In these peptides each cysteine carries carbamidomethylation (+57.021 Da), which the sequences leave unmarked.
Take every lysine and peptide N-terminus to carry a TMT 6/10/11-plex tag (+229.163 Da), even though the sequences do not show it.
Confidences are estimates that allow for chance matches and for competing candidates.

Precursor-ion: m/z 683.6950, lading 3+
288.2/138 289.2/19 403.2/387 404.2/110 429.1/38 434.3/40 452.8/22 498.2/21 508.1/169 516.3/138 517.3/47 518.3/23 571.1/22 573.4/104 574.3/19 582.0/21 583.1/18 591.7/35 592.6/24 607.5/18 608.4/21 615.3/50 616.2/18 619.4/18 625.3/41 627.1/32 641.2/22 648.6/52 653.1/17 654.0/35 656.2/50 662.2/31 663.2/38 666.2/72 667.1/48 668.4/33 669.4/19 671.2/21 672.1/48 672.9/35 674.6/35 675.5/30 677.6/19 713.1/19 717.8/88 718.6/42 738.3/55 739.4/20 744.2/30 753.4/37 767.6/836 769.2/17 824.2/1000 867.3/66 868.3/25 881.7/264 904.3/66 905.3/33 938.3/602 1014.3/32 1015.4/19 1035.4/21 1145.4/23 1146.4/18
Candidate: AQPVIEFMCEVLDIR (99%)
Elemental formula: C88[13C]4H150N21[15N]O26S2; Bonds covered: 11 of 14; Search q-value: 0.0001; Protein's organism: Mus musculus; Residues the ladder does not order: A1-Q2, P3-V4, C9-E10
Peak identities: 824.2 (b12++) | 767.6 (b11++) | 938.3 (b14++) | 403.2 (y3) | 881.7 (b13++) | 508.1 (b7++ or b3-H2O) | 288.2 (y2) | 516.3 (y4) | 404.2 (y3 isotope) | 573.4 (b8++) | 717.8 (b10++) | 867.3 (b6) | 904.3 (y7) | 738.3 (b5) | 656.2 (y10++) | 615.3 (y5) | 517.3 (y4 isotope) | 625.3 (b4) | 429.1 (b2) | 591.7 (y9++) | 905.3 (y7 isotope) | 1014.3 (b7) | 868.3 (b6 isotope) | 1145.4 (b8) | 452.8 (y7++) | 1035.4 (y8) | 739.4 (b5 isotope) | 1015.4 (b7 isotope) | 1146.4 (b8 isotope) | 616.2 (y5 isotope)

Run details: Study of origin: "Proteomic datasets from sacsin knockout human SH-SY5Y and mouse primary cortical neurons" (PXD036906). The sample derives from Mus musculus. The proteins had been digested by trypsin. The method of fragmentation was CID. MS2 resolution: low (0.5 m/z tolerance).